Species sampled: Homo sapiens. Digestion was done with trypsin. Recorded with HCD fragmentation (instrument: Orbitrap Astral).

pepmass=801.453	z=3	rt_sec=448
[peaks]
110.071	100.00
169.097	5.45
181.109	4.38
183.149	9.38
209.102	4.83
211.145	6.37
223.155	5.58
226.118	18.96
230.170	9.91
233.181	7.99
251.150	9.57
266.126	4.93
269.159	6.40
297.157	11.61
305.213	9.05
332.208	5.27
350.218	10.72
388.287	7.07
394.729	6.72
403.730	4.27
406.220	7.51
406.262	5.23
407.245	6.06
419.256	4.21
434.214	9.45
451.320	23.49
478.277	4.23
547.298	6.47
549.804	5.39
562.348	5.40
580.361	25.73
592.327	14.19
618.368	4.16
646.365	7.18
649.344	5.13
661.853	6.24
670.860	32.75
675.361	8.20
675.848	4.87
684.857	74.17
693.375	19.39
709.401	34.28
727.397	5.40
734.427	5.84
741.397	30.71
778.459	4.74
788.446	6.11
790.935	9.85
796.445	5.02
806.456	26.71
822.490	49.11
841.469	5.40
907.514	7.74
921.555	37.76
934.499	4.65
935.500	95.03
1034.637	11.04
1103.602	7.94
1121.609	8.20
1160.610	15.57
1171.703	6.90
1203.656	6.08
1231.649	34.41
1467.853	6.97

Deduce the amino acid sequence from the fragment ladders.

The neutral mass calculated from the precursor m/z 801.453 and charge 3+ is 2401.337 Da.

From the C-terminus, the y series, with water plus one proton (19.018) as its origin:
y1 451.320: +432.302 = K(+304.21)
y2 580.361: +129.041 = E
y3 709.401: +129.040 = E
y4 822.490: +113.089 = L/I
y5 921.555: +99.065 = V
y6 1034.637: +113.082 = L/I
y7 1171.703: +137.066 = H
y? 1467.853: +296.150 = an open gap
The whole peptide (MH+) lies 934.49 above the last y ion, matching an open gap

b series | from N-terminus | start H+ (1.007):
b1 406.262: +405.255 = T with the terminal +304.21
b? 592.327: +186.065 = a mass that would fit W, or A + D, or E + G
b? 693.375: +101.048 = T
b? 806.456: +113.081 = L/I
b? 935.500: +129.044 = E
b? 1103.602: +168.102 = a mass that would fit A + P
b? 1160.610: +57.008 = G
b? 1231.649: +71.039 = A

Sequence with mass gaps: [TMTpro]-T(186.065 Da)TLE(168.102 Da)GAHLVLEEK[TMTpro]. L = Leu or Ile.

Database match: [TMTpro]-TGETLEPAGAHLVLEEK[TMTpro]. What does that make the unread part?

The gap of 186.065 is GE, calculated 186.064.
The gap of 168.102 is PA, calculated 168.090.
Total: 2401.335 Da calculated, 2401.337 Da from the precursor.

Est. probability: 0.99
Matched peaks: y1 at 451.320, y2 at 580.361, y3 at 709.401, y4 at 822.490, y5 at 921.555, y6 at 1034.637, y7 at 1171.703, y11 at 1467.853, y11^2+ at 734.427, b1 at 406.262, b3 at 592.327, b4 at 693.375, b5 at 806.456, b6 at 935.500, b8 at 1103.602, b9 at 1160.610, b10 at 1231.649, b11^2+ at 684.857, b12^2+ at 741.397, b13^2+ at 790.935, y2-H2O at 562.348, b4-H2O at 675.361, b5-H2O at 788.446, b11-H2O^2+ at 675.848, a5 at 778.459, a10 at 1203.656, PA internal at 169.097, AH-CO internal at 181.109, AH internal at 209.102, HL-CO internal at 223.155, PAG internal at 226.118, HL internal at 251.150, GAH internal at 266.126, PAGA internal at 297.157, HLV internal at 350.218, PAGAH internal at 434.214, PAGAHL internal at 547.298, Imm-H at 110.071, cleaved tag at 305.213